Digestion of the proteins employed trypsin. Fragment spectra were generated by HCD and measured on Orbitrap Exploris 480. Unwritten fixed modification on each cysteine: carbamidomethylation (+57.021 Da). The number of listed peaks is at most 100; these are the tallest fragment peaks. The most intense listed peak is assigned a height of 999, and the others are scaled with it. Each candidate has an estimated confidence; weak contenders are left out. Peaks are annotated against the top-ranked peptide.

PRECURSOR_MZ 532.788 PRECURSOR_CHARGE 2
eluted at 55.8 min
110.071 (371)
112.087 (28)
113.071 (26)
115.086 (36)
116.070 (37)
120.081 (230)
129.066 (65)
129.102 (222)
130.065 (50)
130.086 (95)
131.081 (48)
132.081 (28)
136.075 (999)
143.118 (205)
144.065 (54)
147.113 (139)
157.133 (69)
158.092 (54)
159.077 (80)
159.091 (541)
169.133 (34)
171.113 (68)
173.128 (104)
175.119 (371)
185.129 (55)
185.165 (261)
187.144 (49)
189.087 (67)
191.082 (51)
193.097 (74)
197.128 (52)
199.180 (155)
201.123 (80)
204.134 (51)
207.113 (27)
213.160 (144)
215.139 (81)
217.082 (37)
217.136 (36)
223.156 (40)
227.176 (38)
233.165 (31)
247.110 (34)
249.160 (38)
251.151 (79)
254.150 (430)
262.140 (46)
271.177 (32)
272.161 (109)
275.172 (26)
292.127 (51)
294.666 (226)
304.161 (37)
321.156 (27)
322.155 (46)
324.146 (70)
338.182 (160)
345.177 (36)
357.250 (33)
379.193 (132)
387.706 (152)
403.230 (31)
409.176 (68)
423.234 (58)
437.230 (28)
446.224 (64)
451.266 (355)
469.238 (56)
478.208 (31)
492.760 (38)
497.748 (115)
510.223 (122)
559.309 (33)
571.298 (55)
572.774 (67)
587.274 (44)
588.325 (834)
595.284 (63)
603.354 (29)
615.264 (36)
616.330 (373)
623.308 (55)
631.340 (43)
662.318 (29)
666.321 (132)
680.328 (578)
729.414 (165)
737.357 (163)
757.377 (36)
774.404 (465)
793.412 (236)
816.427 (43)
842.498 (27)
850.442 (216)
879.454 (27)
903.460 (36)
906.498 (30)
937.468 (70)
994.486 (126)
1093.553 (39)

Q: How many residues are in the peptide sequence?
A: Length: 10 residues.

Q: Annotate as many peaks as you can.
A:
y(1)-18: 129.102
y(1)-17: 130.086
a(2): 131.081
y(1): 147.113
b(2): 159.077
b(3)-18: 254.150
y(2): 262.140
b(3): 272.161
y(3)-64: 345.177
y(3): 409.176
y(4)-64: 446.224
y(4): 510.223
y(5)-64: 559.309
y(6)-64: 616.330
y(5): 623.308
y(6)-18: 662.318
y(6): 680.328
y(7)-64: 729.414
y(7): 793.412
y(8)-64: 842.498
y(8): 906.498

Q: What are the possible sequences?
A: {"ASLIGLTM[Oxidation]DK": "almost certain, 99%"}

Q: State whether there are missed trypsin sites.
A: None present.

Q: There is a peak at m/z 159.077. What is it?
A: That peak, m/z 159.077, is b(2): the first 2 residues (AS), charge 1+.

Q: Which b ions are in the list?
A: b2 and b3.